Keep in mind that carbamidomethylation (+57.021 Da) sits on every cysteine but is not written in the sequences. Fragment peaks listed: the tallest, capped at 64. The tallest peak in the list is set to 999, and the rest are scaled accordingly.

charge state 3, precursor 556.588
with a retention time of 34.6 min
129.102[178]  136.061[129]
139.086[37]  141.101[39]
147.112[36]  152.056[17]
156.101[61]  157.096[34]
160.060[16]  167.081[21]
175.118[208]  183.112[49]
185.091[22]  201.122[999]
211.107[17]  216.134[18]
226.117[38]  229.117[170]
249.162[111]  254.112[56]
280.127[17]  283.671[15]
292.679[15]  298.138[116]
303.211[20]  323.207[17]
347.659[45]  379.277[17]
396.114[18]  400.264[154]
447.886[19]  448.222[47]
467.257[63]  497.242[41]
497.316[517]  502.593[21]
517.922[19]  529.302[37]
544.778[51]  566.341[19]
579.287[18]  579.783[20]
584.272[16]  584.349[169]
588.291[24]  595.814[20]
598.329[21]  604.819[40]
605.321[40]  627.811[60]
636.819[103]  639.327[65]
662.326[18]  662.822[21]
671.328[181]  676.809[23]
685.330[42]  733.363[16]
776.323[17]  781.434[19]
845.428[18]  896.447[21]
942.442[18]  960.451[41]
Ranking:
* DIS[Phospho]PSKDNM[Oxidation]SPPKR | firm
Modified residues: phosphorylation on S3 and oxidation on M9
Elemental formula: C65H111N20O27PS
Calculated mass: 1666.7386 Da
Bond coverage: 11 of 13
Precursor neutral mass: 1666.742 Da
Fragment matches:
129.102[178][n/a]  136.061[129][n/a]
139.086[37][n/a]  141.101[39][n/a]
147.112[36][n/a]  152.056[17][n/a]
156.101[61][n/a]  157.096[34][int PS-CO]
160.060[16][n/a]  167.081[21][int PS-H2O]
175.118[208][y1]  183.112[49][n/a]
185.091[22][int PS]  201.122[999][a2]
211.107[17][b2-H2O]  216.134[18][int SK]
226.117[38][n/a]  229.117[170][b2]
249.162[111][y4++]  254.112[56][n/a]
280.127[17][n/a]  283.671[15][y5-H2O++]
292.679[15][y5++]  298.138[116][b3-H3PO4]
303.211[20][y2]  323.207[17][int PPK]
347.659[45][n/a]  379.277[17][n/a]
396.114[18][b3]  400.264[154][y3]
447.886[19][n/a]  448.222[47][n/a]
467.257[63][n/a]  497.242[41][n/a]
497.316[517][y4]  502.593[21][n/a]
517.922[19][n/a]  529.302[37][n/a]
544.778[51][y9++]  566.341[19][y5-H2O]
579.287[18][y10-H2O++]  579.783[20][y10-NH3++]
584.272[16][n/a]  584.349[169][y5]
588.291[24][y10++]  595.814[20][n/a]
598.329[21][n/a]  604.819[40][y11-CH4SO++]
605.321[40][y11-CH4SO++ 13C]  627.811[60][y11-H2O++]
636.819[103][y11++]  639.327[65][n/a]
662.326[18][n/a]  662.822[21][n/a]
671.328[181][y12-H3PO4++]  676.809[23][n/a]
685.330[42][n/a]  733.363[16][n/a]
776.323[17][n/a]  781.434[19][n/a]
845.428[18][y7]  896.447[21][n/a]
942.442[18][y8-H2O]  960.451[41][y8]

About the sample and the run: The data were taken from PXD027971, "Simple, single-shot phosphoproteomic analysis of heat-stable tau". Species in the dataset: Macaca mulatta and Rattus norvegicus. Peptides were produced with trypsin as the protease. Instrument for these spectra: Q Exactive.